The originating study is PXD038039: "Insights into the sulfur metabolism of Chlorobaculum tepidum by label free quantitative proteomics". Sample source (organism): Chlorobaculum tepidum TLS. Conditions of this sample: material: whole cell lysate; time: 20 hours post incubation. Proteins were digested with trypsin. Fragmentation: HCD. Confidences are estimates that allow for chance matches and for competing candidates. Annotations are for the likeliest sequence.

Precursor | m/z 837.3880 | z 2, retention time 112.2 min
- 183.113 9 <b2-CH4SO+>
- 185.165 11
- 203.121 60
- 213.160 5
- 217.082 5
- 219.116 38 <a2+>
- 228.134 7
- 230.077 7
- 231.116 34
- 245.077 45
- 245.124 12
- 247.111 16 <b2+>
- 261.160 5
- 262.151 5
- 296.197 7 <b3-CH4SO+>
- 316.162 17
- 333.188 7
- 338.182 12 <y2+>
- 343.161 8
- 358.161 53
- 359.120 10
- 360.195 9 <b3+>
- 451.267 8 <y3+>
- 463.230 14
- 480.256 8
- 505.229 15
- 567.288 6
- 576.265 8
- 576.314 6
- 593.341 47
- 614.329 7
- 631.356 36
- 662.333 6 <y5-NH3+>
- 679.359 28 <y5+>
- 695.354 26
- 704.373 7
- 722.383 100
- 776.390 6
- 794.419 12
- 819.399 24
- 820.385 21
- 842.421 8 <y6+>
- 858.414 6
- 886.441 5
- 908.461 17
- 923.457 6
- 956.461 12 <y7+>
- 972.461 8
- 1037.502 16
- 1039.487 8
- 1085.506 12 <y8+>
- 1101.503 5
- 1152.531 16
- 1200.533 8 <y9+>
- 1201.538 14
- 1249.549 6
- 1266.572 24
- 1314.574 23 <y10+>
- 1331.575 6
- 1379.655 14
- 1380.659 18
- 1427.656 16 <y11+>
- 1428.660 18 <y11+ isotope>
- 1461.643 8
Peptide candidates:
1. M(ox)VLNDENYPMLYR	99%
Mods: oxidation on M1
Explained intensity: 22%
Bond coverage: 9 of 12
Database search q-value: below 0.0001
Protein's organism: Chlorobaculum tepidum
Measured neutral mass: 1672.761 Da